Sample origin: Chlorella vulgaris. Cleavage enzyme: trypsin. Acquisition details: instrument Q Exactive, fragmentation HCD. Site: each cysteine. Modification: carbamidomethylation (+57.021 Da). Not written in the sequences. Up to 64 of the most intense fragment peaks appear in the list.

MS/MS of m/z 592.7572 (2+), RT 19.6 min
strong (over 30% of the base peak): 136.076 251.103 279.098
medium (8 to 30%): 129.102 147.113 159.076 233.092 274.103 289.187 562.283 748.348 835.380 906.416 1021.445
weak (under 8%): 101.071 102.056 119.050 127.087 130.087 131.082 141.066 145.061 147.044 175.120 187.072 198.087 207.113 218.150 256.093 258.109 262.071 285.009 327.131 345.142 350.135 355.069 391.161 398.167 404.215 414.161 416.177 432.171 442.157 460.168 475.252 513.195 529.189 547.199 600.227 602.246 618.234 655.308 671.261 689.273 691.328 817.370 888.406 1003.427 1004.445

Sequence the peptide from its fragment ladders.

The precursor sits at m/z 592.7572 with charge 2+, so the neutral mass is 1183.500 Da.

y fragments, read from the C-terminus, starting with one water and one proton (19.018):
y1 147.113: +128.095 = K
y2 218.150: +71.037 = A
y3 289.187: +71.037 = A
y4 404.215: +115.028 = D
y5 475.252: +71.037 = A
y6 562.283: +87.031 = S
y7 691.328: +129.045 = E
y8 748.348: +57.020 = G
y9 835.380: +87.032 = S
y10 906.416: +71.036 = A
y11 1021.445: +115.029 = D
Going from the last y ion to the whole peptide (MH+): 163.06 = Y

Series: b; read from: N-terminus; start: a proton (1.007):
b2 279.098: +278.091 = a gap that fits D + Y, or F + M, or M + M(+15.99) (order open)
b3 350.135: +71.037 = A

YDASGESADAAK is the matched peptide, and its calculated mass is 1183.499 Da.

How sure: 99%
Peak annotations:
mz,ion
102.056,immonium E
129.102,y1-H2O
130.087,y1-NH3
131.082,internal AS-CO
136.076,immonium Y
141.066,internal AS-H2O
145.061,internal SG
147.113,y1
159.076,internal AS
187.072,internal DA
218.150,y2
251.103,a2
256.093,internal DAS-H2O
258.109,internal ADA
274.103,internal DAS
279.098,b2
289.187,y3
345.142,internal ASGE
350.135,b3
404.215,y4
475.252,y5
562.283,y6
691.328,y7
748.348,y8
817.370,y9-H2O
835.380,y9
888.406,y10-H2O
906.416,y10
1003.427,y11-H2O
1021.445,y11